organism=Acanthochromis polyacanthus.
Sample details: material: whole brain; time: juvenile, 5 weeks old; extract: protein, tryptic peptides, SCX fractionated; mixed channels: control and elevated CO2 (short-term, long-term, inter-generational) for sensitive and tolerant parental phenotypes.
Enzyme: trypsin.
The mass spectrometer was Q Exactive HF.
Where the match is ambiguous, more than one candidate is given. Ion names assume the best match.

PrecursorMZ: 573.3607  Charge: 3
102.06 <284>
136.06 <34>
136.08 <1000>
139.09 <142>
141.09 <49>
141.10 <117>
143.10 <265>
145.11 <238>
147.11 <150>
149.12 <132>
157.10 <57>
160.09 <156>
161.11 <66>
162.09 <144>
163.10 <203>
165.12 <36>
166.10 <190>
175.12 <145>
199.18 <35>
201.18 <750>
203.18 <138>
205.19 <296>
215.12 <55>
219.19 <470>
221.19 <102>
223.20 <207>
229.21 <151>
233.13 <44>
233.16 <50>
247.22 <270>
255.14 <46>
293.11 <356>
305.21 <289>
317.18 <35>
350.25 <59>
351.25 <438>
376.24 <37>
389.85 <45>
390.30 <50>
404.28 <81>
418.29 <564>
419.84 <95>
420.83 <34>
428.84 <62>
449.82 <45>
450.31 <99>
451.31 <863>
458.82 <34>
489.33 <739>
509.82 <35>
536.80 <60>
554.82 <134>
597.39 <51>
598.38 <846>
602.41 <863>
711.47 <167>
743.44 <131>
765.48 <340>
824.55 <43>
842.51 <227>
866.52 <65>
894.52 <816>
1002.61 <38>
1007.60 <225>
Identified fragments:
451.31	y1+
598.38	y2+
711.47	y3+
824.55	y4+
418.29	b1+
489.33	b2+
602.41	b3+
765.48	b4+
894.52	b5+
1007.60	b6+
390.30	a1+
866.52	a5+
293.11	int. YE
102.06	E immonium
136.08	Y immonium
305.21	whole tag
Sequence: [iTRAQ8plex]-IAIYELLFK[iTRAQ8plex]
Probability: 0.99
Chemical formula: C70[13C]14H136N16[15N]2O19
Backbone bonds with an ion: 8 of 8
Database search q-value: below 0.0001
Protein match: Ribosomal protein S10 (A0A3Q1EUW5)
Residues: 9-17
Order taken from the database: none